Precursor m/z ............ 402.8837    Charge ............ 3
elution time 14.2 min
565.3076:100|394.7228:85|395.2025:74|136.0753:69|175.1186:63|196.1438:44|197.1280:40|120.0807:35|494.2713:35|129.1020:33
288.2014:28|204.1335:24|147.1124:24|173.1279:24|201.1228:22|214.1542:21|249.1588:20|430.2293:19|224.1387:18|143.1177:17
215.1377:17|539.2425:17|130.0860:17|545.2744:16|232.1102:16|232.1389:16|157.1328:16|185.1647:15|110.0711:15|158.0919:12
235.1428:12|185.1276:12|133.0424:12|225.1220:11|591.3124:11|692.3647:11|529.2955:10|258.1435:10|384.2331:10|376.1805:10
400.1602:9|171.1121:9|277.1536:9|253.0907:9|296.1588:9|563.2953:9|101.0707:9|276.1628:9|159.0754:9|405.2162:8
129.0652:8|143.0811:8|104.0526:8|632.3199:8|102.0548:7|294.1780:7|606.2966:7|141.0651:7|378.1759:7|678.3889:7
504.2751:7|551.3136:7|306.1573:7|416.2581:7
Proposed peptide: KEPLTVYGDGK
Match probability: 0.90
Modified residues: none
Formula: C54H87N13O18
Calculated monoisotopic mass: 1205.6292 Da
Matched intensity: 18%
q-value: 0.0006
Observed mass: 1205.629 Da
Ions assigned:
136.0753 imm. Y
129.1020 y1-H2O
204.1335 y2
147.1124 y1
539.2425 y5
130.0860 y1-NH3
258.1435 b2
376.1805 y4
276.1628 b5-H2O(2+)
102.0548 imm. E
551.3136 b5-H2O

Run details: Source organism: Arabidopsis thaliana. Experimental condition: material: anthers; time: flower stage 12-15; genotype: QQS overexpression (35S:QQS-Flag); extract: anti-FLAG immunoprecipitation. The enzyme used for digestion was trypsin. Note that the data were acquired on LTQ with HCD fragmentation.